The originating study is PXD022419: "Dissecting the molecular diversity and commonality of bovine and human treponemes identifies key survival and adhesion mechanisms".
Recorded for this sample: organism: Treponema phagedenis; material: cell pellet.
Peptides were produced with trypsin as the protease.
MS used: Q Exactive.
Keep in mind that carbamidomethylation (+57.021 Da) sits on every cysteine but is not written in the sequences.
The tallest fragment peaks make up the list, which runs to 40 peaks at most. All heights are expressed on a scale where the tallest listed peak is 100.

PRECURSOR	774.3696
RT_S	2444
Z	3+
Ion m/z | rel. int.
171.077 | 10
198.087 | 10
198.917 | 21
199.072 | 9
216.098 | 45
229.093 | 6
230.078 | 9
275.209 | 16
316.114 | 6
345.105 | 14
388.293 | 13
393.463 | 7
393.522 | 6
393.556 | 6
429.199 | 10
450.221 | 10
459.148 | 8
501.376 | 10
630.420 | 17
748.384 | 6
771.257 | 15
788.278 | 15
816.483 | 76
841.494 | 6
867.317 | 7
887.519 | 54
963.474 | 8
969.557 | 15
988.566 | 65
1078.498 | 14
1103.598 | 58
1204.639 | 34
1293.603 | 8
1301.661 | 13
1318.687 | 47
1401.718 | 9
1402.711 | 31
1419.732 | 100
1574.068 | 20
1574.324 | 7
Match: TNNNDNDITNTDTAGEELLKK selected as M+1
Probability correct: 0.90
Runners-up: none
Elemental formula: C93H154N28O41; Monoisotopic mass: 2319.0826 Da; Explained intensity: 84%; Observed mass: 2320.087 Da (M+1 peak); Order not shown by the fragments: T1-N2, N3-D7, G15-E16
Peak annotations: 275.209 y2 | 388.293 y3 | 501.376 y4 | 630.420 y5 | 816.483 y7 | 887.519 y8 | 988.566 y9 | 1103.598 y10 | 1204.639 y11 | 1318.687 y12 | 1419.732 y13 | 216.098 b2 | 788.278 b7 | 1301.661 y12-NH3 | 1401.718 y13-H2O | 1402.711 y13-NH3 | 198.087 b2-H2O | 199.072 b2-NH3 | 771.257 b7-NH3 | 1078.498 b20-H2O 2+ | 229.093 internal NN | 230.078 internal ND | 316.114 internal GEE | 345.105 internal DND | 429.199 internal GEEL | 459.148 internal NDND